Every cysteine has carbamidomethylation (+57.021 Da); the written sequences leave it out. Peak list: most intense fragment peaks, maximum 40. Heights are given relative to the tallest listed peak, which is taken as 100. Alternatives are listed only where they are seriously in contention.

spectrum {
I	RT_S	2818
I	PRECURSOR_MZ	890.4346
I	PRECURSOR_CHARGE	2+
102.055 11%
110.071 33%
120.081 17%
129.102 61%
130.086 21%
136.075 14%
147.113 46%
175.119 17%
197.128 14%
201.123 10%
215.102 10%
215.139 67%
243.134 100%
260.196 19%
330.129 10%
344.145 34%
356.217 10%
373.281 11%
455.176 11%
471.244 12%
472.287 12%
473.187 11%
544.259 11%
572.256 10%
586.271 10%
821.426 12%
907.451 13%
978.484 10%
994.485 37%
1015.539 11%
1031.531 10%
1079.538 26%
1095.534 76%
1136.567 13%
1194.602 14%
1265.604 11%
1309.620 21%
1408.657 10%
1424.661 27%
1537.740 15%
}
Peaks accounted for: 102.055 (imm. E), 129.102 (y1-H2O), 130.086 (y1-NH3), 147.113 (y1), 201.123 (int(VT)), 215.102 (int(DV)), 215.139 (a2), 243.134 (b2), 260.196 (y2), 330.129 (int(DDV)), 344.145 (int(LDD)), 356.217 (b3), 373.281 (y3), 471.244 (b4), 473.187 (int(ELDD)), 586.271 (b5), 907.451 (y7), 994.485 (y8), 1095.534 (y9), 1194.602 (y10), 1309.620 (y11), 1424.661 (y12), 1537.740 (y13)
Call: LELDDVTSNM(+31.99)EQIIK (fairly confident, 85%)
PTMs: dioxidation on M10
Elemental formula: C74H126N18O30S
Theoretical neutral mass: 1778.8608 Da
Precursor mass error: -3.5 ppm
Matched intensity: 73%
Cleavages seen: 10 of 14
Observed mass: 1778.855 Da

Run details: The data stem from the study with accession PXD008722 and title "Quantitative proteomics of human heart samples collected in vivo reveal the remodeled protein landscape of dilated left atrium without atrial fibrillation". The sample was taken from Homo sapiens. Sample details: material: right atrium biopsy; clinical group: mitral valve regurgitation; fraction: 4. Protein digestion was performed with trypsin. For these measurements the instrument was Q Exactive and fragmentation was done by HCD.